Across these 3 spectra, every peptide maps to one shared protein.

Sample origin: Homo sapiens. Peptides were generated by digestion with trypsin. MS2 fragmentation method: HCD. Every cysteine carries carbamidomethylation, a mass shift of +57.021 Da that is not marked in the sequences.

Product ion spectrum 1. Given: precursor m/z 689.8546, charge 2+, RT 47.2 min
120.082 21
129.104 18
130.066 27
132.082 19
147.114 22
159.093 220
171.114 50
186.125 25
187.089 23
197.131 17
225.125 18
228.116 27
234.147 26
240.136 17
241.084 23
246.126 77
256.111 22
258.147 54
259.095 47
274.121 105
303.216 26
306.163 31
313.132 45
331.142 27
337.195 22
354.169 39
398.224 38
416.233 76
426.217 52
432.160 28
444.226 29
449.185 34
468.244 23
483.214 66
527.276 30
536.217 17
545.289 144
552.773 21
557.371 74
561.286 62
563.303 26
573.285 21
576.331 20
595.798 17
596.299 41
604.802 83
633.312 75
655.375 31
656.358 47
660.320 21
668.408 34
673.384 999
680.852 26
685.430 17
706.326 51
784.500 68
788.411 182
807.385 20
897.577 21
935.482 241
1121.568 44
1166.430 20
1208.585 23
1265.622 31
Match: LGSWFDPSWRK
Certainty: very high
Fragment matches:
imm(F) 120.08
y1-H2O 129.10
y1 147.11
imm(W) 159.09
b2 171.11
b3-H2O 240.14
int SW-CO 246.13
int SW-H2O 256.11
b3 258.15
int SW 274.12
y2 303.22
int GSW-H2O 313.13
int GSW 331.14
y5++ 337.20
a4 416.23
b4-H2O 426.22
b4 444.23
int WFD 449.19
y7++ 468.24
int PSWR 527.28
int SWFD 536.22
y8-NH3++ 552.77
y8++ 561.29
b5-H2O 573.29
y4 576.33
y9-H2O++ 595.80
y9++ 604.80
y10++ 633.31
y5-H2O 655.38
y5-NH3 656.36
y5 673.38
prec-H2O++ 680.85
b6 706.33
y6 788.41
y7 935.48
y8 1121.57
y9 1208.59
y10 1265.62

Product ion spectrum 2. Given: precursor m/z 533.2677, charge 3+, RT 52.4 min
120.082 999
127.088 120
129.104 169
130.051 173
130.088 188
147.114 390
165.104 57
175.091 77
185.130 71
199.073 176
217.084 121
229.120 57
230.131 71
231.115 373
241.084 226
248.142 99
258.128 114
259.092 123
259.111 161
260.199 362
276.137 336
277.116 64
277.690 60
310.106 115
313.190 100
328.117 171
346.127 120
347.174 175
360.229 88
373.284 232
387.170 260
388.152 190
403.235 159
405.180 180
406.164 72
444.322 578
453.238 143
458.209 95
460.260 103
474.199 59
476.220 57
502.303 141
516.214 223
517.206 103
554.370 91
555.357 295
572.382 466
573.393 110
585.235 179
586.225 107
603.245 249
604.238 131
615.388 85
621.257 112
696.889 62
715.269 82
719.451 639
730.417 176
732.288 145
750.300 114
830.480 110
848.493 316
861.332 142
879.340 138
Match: QFEESEEFQALLK
Certainty: very high
Fragment matches:
imm(F) 120.08
y1-H2O 129.10
y1-NH3 130.09
y1 147.11
int AL 185.13
int ES-H2O 199.07
int ES 217.08
int EE-H2O 241.08
a2 248.14
b2-H2O 258.13
int EE 259.09
b2-NH3 259.11
y2 260.20
b2 276.14
int QAL 313.19
int EES-H2O 328.12
int EES 346.13
int FQA 347.17
y6++ 360.23
y3 373.28
b3-H2O 387.17
b3-NH3 388.15
b3 405.18
int FEE 406.16
y4 444.32
int FQAL 460.26
int EFQA 476.22
b4-H2O 516.21
y5-NH3 555.36
y5 572.38
b5-H2O 603.25
b5 621.26
y6 719.45
b6-H2O 732.29
b6 750.30
y7-H2O 830.48
y7 848.49
b7-H2O 861.33
b7 879.34

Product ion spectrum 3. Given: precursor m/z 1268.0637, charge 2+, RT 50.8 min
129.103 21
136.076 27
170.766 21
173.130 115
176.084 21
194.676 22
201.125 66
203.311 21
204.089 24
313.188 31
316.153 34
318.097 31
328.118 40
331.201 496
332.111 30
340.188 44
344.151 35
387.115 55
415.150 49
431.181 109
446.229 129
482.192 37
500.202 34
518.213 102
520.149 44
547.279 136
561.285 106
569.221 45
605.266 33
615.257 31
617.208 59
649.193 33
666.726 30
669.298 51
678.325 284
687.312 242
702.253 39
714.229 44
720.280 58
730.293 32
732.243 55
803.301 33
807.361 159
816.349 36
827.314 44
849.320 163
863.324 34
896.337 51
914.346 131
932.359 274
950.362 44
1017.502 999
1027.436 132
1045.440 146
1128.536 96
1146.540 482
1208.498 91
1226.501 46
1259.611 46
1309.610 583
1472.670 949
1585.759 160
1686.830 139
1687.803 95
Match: SLDDSSN[+0.9840]ETIYYEPLEMTDPSK
Certainty: very high
Fragment matches:
y1-H2O 129.10
imm(Y) 136.08
a2 173.13
b2 201.13
y3-H2O 313.19
b3 316.15
int DDS 318.10
y3 331.20
int SN[+0.9840]E 332.11
int EPL 340.19
int LDD 344.15
b4 431.18
y4 446.23
b5-H2O 500.20
b5 518.21
y5 547.28
y6 678.33
int PLEMTD 687.31
b7 720.28
y7 807.36
b8 849.32
b9-H2O 932.36
b9 950.36
y9 1017.50
b10-H2O 1045.44
y10-H2O 1128.54
y10 1146.54
b11-H2O 1208.50
y11 1309.61
y12 1472.67
y13 1585.76

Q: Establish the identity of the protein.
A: BMP/retinoic acid-inducible neural-specific protein 2 (BRINP2, Q9C0B6).

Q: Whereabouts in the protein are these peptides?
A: QFEESEEFQALLK (333-345), LGSWFDPSWRK (538-548), SLDDSSNETIYYEPLEMTDPSK (652-673).

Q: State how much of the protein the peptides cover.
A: covered=46; length=783 residues; coverage=6%